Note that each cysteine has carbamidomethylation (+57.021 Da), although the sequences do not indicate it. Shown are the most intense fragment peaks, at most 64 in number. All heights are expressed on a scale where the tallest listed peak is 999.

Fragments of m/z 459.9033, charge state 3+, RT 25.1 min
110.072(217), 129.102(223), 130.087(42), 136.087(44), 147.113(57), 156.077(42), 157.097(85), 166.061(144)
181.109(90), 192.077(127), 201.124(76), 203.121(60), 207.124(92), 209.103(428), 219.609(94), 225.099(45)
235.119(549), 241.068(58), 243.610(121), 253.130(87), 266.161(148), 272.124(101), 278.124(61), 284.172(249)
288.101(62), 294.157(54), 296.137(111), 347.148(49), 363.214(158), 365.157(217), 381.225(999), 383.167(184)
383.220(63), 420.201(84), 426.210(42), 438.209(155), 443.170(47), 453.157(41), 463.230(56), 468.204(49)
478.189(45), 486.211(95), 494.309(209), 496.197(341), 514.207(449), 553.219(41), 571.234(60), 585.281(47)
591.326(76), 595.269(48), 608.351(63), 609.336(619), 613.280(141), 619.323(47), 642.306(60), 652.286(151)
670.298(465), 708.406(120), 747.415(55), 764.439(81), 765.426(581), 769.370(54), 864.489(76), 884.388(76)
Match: AHSSMVGVN[Deamidated]LPHK
P(correct): 0.99
Modifications: deamidation on N9
Molecular formula: C59H96N18O18S
Mass error: +0.7 ppm
Cleavages seen: 11 of 12
Order taken from the database: A1-H2
Peak labels:
- Imm-H, 110.072
- y1-H2O, 129.102
- y1-NH3, 130.087
- y1, 147.113
- VG internal, 157.097
- a2, 181.109
- PH-CO internal, 207.124
- b2, 209.103
- HS internal, 225.099
- PH internal, 235.119
- y2-H2O, 266.161
- GVN[Deamidated] internal, 272.124
- b3-H2O, 278.124
- y2, 284.172
- b3, 296.137
- y3-H2O, 363.214
- b4-H2O, 365.157
- y3, 381.225
- b4, 383.167
- y7(2+), 383.220
- HSSM internal, 443.170
- N[Deamidated]LPH internal, 463.230
- a5, 486.211
- y4, 494.309
- b5-H2O, 496.197
- b5, 514.207
- a6, 585.281
- b6-H2O, 595.269
- y5, 609.336
- b6, 613.280
- a7, 642.306
- b7-H2O, 652.286
- b7, 670.298
- y6, 708.406
- y7, 765.426
- b8, 769.370
- y8, 864.489
- b9, 884.388

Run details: The sample comes from Homo sapiens. The proteins had been digested by trypsin. The method of fragmentation was HCD.